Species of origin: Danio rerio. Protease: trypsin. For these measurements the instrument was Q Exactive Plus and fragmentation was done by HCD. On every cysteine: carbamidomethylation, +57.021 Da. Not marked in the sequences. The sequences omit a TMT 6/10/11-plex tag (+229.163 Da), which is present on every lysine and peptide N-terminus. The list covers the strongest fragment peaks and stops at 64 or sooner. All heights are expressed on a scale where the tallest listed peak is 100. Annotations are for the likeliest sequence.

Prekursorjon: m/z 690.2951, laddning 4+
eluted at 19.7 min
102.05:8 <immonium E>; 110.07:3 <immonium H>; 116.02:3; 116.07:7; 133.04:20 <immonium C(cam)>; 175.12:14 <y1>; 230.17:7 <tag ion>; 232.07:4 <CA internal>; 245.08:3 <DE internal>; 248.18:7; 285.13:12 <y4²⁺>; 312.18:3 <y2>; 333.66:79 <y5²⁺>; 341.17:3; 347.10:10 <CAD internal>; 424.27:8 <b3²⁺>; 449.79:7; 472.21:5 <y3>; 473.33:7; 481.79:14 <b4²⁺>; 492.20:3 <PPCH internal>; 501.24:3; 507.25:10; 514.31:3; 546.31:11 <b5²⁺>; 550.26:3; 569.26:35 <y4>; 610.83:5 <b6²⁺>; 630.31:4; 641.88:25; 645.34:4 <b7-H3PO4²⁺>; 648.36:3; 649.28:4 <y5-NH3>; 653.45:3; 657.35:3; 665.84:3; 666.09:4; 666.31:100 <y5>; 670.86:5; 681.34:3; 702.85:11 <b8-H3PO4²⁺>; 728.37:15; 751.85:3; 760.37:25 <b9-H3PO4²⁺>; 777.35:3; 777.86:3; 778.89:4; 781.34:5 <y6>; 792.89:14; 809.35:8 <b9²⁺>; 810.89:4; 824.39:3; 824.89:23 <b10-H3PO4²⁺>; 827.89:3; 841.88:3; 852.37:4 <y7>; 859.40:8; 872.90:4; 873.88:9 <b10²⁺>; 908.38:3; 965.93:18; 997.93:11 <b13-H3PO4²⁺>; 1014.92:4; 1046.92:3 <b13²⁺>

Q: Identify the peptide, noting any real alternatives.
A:
  M[+15.9949]IKDEES[+79.9663]DDECADPPCHR (high, 99%)